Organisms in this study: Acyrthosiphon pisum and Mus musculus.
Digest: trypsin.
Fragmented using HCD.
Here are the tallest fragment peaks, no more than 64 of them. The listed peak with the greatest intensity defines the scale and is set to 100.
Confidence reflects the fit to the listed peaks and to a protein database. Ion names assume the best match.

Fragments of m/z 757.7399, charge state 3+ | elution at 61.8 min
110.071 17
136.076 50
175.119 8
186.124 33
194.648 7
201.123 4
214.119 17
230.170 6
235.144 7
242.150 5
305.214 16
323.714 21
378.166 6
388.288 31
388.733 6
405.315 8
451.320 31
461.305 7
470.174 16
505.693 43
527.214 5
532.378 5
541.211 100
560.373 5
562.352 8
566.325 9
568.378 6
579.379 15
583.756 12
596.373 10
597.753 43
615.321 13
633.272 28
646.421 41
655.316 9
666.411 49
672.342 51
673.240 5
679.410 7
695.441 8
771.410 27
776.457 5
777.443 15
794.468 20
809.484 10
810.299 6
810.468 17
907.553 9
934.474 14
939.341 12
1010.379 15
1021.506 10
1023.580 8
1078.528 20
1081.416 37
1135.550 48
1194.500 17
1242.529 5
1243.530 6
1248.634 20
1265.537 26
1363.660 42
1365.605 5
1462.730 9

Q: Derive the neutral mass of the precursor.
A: 2270.198 Da, the result of (m/z minus 1.00728) times 3.

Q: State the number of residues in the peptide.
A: A total of 18 residues.

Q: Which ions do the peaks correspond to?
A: imm Y 136.076 | y1 175.119 | a2 186.124 | b2 214.119 | whole tag 305.214 | b3++ 323.714 | internal-YVD 378.166 | y5 615.321 | b3 646.421 | y6-NH3 655.316 | y6 672.342 | internal-VK(tmtpro)Y 695.441 | y7 771.410 | b4 809.484 | internal-K(tmtpro)YVD 810.468 | y8 934.474 | y9 1021.506 | b6 1023.580 | y10 1078.528 | y11 1135.550 | y12 1248.634 | y13 1363.660 | y14 1462.730

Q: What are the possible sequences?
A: NVK(tmtpro)YVDLGGSYVGPTQNR
Match probability: 99%

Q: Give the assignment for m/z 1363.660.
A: The peak at m/z 1363.660 is y13: the last 13 residues (DLGGSYVGPTQNR), charge 1+.

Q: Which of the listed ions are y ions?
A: y1, y5, y6, y7, y8, y9, y10, y11, y12, y13 and y14.

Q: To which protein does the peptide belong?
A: Amine oxidase [flavin-containing] B (Maob, Q8BW75, Mus musculus), residues 50 to 67.

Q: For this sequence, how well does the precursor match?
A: The calculated m/z is 757.7399, so the error is -0.1 ppm.